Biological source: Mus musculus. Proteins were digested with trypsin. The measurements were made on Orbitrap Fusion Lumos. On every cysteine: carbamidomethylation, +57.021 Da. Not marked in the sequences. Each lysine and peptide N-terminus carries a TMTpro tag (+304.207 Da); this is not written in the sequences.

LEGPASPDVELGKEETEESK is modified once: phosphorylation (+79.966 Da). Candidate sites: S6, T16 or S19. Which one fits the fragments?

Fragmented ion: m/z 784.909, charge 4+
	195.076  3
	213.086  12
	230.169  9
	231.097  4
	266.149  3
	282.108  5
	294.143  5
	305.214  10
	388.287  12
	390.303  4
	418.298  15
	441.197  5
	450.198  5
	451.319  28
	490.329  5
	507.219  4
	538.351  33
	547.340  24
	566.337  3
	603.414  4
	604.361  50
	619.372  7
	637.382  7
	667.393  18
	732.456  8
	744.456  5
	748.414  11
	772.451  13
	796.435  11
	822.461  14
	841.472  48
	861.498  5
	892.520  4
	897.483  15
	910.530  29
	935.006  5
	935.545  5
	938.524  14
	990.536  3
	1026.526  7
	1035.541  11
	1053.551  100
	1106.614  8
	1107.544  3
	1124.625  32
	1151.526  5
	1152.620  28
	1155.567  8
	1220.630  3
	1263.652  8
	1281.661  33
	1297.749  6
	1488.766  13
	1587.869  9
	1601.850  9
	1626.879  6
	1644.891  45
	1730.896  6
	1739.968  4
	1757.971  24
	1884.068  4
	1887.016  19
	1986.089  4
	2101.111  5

The peptide is LEGPAS[Phospho]PDVELGKEETEESK; the site is S6. The assignment to S6 agrees with y9 at 1644.891, y10 at 1757.971 and y11 at 1887.016, while the assignment to T16 does not. The ion evidence from y2 at 538.351, y9 at 1644.891 and y10 at 1757.971 matches a modified S6 and not a modification on S19.

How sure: 99%
Identified fragments: y1 +K 451.319 | y2 +S 538.351 | y3 +E 667.393 | y4 +E 796.435 | y5 +T 897.483 | y6 +E 1026.526 | y7 +E 1155.567 | y8 +K 1587.869 | y9 +G 1644.891 | y10 +L 1757.971 | y11 +E 1887.016 | y12 +V 1986.089 | y13 +D 2101.111 | b1 +L 418.298 | b2 +E 547.340 | b3 +G 604.361 | b5 +PA 772.451 | b8 +S[Phospho]PD 1151.526 | y9-H2O 1626.879 | y10-H2O 1739.968 | y11-H2O++ 935.006 | b6-H3PO4 841.472 | b7-H3PO4 938.524 | b8-H3PO4 1053.551 | b9-H3PO4 1152.620 | b10-H3PO4 1281.661 | b13-H3PO4 1884.068 | a1 390.303 | a5 744.456 | int PD 213.086 | int ET 231.097 | int PDVE 441.197 | int GK 490.329 | int LGK 603.414 | int GKE 619.372 | int ELGK 732.456 | int GKEE 748.414 | tag ion 305.214